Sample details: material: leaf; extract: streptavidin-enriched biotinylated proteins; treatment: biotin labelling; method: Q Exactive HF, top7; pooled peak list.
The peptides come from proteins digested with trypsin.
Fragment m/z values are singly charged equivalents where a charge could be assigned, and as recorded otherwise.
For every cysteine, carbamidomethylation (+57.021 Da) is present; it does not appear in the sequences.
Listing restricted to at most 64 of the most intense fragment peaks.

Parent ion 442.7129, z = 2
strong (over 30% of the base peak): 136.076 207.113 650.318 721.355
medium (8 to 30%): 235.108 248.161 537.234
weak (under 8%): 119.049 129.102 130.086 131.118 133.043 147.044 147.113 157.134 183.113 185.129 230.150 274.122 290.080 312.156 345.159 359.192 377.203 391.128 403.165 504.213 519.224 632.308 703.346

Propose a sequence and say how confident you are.
- YALCQ[Deamidated]TK (0.99)

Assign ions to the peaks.
Y immonium (136.076), y(5) (650.318), a(2) (207.113), y(6) (721.355), y(4) (537.234), b(2) (235.108), y(2) (248.161), y(3) (377.203), y(3)-H2O (359.192), internal-LC (274.122), y(1)-H2O (129.102), internal-CQ[Deamidated]T (391.128), y(1) (147.113), internal-LCQ[Deamidated] (403.165), internal-CQ[Deamidated] (290.080), internal-LCQ[Deamidated]T (504.213), internal-AL-CO (157.134), y(5)-H2O (632.308), y(2)-H2O (230.150), C(cam) immonium (133.043), y(1)-NH3 (130.086), y(6)-H2O (703.346), internal-AL (185.129), internal-ALC (345.159), y(4)-H2O (519.224)

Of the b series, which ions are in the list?
b2.